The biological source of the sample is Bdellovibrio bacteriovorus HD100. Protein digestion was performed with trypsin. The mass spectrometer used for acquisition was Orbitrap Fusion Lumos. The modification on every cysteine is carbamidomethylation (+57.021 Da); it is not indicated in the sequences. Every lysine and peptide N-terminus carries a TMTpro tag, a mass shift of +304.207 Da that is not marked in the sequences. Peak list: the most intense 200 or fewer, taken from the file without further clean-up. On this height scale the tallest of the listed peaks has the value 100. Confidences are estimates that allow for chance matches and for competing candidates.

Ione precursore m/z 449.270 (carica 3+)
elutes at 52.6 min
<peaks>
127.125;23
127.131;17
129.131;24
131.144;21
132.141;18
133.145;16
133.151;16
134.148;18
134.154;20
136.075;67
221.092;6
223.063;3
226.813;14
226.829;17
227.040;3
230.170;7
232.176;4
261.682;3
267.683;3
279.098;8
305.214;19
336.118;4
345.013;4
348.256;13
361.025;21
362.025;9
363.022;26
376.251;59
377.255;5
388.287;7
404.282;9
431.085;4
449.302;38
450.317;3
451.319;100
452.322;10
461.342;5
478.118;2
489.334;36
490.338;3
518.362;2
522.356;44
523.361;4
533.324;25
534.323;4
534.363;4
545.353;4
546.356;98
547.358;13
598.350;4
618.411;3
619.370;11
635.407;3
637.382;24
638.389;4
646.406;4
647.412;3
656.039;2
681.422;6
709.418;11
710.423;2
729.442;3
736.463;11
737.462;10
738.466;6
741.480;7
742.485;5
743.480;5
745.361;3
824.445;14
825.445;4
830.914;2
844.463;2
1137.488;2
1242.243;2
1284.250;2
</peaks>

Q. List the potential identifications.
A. ALGYDAK
Confidence: 95%
Runners-up: none found

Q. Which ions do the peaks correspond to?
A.
127.13: reporter
127.13: reporter
129.13: reporter
131.14: reporter
132.14: reporter
133.15: reporter
133.15: reporter
134.15: reporter
134.15: reporter
136.08: Imm-Y
221.09: internal GY
261.68: y2++
279.10: internal YD
305.21: cleaved tag
336.12: internal GYD
348.26: a1
376.25: b1
377.26: b1 M+1
451.32: y1
452.32: y1 M+1
461.34: a2
489.33: b2
490.34: b2 M+1
518.36: a3
522.36: y2
523.36: y2 M+1
546.36: b3
547.36: b3 M+1
619.37: y3-H2O
637.38: y3
638.39: y3 M+1
681.42: a4
709.42: b4
710.42: b4 M+1
824.45: b5
825.45: b5 M+1

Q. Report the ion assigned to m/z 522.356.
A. The signal at m/z 522.356 is annotated y2: the last 2 residues (AK), charge 1+.

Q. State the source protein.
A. HD-GYP hydrolase domain containing protein (Bd2325, Q6MKR0), residues 181 to 187.